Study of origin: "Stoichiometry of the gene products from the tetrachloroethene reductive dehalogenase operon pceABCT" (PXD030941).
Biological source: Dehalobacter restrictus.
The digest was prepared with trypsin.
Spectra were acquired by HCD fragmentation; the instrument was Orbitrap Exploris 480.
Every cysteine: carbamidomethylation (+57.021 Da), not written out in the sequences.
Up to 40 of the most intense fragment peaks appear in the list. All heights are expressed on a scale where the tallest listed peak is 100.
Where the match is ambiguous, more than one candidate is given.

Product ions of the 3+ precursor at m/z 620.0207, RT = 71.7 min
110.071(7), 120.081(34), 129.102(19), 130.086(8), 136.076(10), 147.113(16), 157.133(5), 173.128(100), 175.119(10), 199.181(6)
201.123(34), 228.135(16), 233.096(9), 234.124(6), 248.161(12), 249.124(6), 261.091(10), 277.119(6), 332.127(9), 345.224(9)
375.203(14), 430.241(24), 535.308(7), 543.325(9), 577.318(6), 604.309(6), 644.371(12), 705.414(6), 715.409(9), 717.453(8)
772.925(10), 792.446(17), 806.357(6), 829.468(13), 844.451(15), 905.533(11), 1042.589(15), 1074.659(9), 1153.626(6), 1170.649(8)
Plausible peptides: {"TVLNFIQHLSGISSITK": 0.99}
Mods: none; Bond coverage: 10 of 16; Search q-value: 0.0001; Protein: Probable nicotinate-nucleotide pyrophosphorylase [carboxylating] (nadC, A0A857DFC3); Order not shown by the fragments: T1-V2, N4-I6, G11-I12, S13-I15
Peak assignments:
a2+	173.128
b2+	201.123
Imm-F	120.081
y1-H2O+	129.102
y8+	792.446
internal LN	228.135
y1+	147.113
y10+	1042.589
internal LNF	375.203
y15++	829.468
y2+	248.161
y9+	905.533
y14++	772.925
y11+	1170.649
y1-NH3+	130.086
y5+	535.308
Imm-H	110.071
b10+	1153.626
b10++	577.318
y7+	705.414